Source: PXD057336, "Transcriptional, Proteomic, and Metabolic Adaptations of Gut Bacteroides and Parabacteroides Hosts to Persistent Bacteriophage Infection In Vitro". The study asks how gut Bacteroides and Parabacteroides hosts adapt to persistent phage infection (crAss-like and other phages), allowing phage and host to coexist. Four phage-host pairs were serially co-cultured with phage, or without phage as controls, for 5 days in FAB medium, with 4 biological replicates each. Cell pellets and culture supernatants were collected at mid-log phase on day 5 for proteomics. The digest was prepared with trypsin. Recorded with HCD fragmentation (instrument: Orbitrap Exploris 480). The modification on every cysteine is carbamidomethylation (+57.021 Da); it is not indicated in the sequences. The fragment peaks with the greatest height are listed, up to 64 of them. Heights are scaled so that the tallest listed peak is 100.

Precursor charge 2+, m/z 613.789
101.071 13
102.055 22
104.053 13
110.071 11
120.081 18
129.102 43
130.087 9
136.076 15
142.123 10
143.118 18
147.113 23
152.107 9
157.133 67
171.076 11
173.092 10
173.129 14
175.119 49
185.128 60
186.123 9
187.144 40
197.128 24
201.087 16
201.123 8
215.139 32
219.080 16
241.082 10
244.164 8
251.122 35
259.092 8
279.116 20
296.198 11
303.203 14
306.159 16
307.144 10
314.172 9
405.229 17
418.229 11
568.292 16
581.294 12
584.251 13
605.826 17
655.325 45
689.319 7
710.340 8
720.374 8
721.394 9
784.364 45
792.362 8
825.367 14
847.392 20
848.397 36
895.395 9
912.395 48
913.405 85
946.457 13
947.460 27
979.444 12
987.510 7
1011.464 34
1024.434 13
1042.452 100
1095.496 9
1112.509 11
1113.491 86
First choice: IAEEESYVMR (0.99)
Order taken from the database: none
Explained peaks: 175.119 y1 | 306.159 y2 | 405.229 y3 | 568.292 y4 | 655.325 y5 | 784.364 y6 | 913.405 y7 | 1042.452 y8 | 1113.491 y9 | 185.128 b2 | 314.172 b3 | 895.395 y7-18 | 1024.434 y8-18 | 157.133 a2 | 173.092 internal AE-28 | 201.087 internal AE | 241.082 internal EE-18 | 259.092 internal EE | 102.055 Imm-E | 104.053 Imm-M | 136.076 Imm-Y